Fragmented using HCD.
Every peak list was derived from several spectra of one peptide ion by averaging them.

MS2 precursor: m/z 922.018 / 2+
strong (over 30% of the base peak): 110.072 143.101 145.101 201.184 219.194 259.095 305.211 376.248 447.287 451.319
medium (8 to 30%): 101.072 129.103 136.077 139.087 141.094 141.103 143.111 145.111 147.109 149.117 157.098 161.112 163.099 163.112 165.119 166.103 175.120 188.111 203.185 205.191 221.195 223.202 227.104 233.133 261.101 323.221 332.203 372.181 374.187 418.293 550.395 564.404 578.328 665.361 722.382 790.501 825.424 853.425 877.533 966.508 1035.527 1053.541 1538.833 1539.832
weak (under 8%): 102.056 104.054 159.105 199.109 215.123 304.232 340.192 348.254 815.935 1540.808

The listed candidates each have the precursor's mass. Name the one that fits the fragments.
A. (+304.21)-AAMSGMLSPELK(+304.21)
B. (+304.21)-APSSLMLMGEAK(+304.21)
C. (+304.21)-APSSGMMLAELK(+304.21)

A, peptide (+304.21)-AAMSGMLSPELK(+304.21). How many b and y ions match? 12 for A, 2 for B and 4 for C.

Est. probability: 99%
Explained peaks: y1 at 451.32, b1 at 376.25, b2 at 447.29, whole tag at 305.21, y4 at 790.50, b6 at 853.43, b7 at 966.51, y2 at 564.40, b5 at 722.38, b3 at 578.33, b8 at 1053.54, y5 at 877.53, b4 at 665.36, b8-H2O at 1035.53, a6 at 825.42, a1 at 348.25, M immonium at 104.05, E immonium at 102.06, int. PEL at 340.19